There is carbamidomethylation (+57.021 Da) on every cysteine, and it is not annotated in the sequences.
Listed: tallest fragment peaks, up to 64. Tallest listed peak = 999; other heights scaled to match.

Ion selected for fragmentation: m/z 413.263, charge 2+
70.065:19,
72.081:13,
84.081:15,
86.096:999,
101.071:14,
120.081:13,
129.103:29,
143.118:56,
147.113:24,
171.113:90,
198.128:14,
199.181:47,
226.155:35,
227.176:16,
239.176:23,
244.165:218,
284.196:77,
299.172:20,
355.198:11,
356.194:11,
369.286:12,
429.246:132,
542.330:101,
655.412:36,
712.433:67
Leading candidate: LGLLGQPK (99%)
Modifications: none
Bond coverage: 6 of 7
Source protein: Aspartyl protease AED3 (AED3, O04496)
Neutral mass: 824.511 Da
Order not shown by the fragments: G5-Q6
Annotated peaks: {"147.11": "y(1)", "244.17": "y(2)", "429.25": "y(4)", "542.33": "y(5)", "655.41": "y(6)", "712.43": "y(7)", "171.11": "b(2)", "284.20": "b(3)", "129.10": "y(1)-H2O", "226.16": "y(2)-H2O", "355.20": "y(3)-NH3", "143.12": "a(2)", "199.18": "internal LL-CO", "227.18": "internal LL", "299.17": "internal LGQ", "70.07": "Imm-P", "84.08": "Imm-K-NH3", "86.10": "Imm-L/I", "101.07": "Imm-Q"}

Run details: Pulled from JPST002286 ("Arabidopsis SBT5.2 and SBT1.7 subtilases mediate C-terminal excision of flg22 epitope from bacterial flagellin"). Recorded for this sample: organism: Arabidopsis thaliana; strain: Columbia; material: native 2D gel piece of submerged culture medium; genotype: wild type; medium: B5 liquid medium with 1% sucrose; extract: in-gel Lys-C/trypsin digest. Proteins were cut into peptides with trypsin. Recorded with HCD fragmentation (instrument: Q Exactive).